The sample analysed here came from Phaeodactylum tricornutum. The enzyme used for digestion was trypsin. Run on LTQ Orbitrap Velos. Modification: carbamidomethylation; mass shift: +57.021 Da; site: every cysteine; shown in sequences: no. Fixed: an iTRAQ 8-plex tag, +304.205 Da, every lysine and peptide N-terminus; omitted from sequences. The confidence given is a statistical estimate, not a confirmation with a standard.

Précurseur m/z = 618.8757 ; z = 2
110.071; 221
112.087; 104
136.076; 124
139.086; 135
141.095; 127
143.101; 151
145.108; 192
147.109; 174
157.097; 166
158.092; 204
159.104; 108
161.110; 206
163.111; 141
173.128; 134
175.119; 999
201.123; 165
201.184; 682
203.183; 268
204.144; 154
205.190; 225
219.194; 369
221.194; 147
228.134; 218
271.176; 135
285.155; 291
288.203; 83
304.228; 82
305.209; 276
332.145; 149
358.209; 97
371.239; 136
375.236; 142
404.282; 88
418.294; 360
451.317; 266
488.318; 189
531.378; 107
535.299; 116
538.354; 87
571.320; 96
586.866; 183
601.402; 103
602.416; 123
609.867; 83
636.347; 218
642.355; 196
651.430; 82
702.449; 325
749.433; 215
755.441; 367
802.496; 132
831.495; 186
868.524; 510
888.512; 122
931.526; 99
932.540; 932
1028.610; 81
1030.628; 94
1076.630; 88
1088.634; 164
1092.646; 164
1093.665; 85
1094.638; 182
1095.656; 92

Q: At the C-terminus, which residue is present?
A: R, that is, arginine.

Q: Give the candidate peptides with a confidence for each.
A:
1. TETLLSLR | 0.99

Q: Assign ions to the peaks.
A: 175.119 = y1 | 288.203 = y2 | 375.236 = y3 | 488.318 = y4 | 601.402 = y5 | 702.449 = y6 | 831.495 = y7 | 535.299 = b2 | 636.347 = b3 | 749.433 = b4 | 158.092 = y1-NH3 | 271.176 = y2-NH3 | 358.209 = y3-NH3 | 931.526 = b6-H2O | 609.867 = precursor-H2O^2 | 112.087 = Imm-R-NH3

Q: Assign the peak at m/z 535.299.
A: It is b2 at m/z 535.299: the first 2 residues (TE), charge 1+.

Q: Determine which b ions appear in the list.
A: b2, b3 and b4.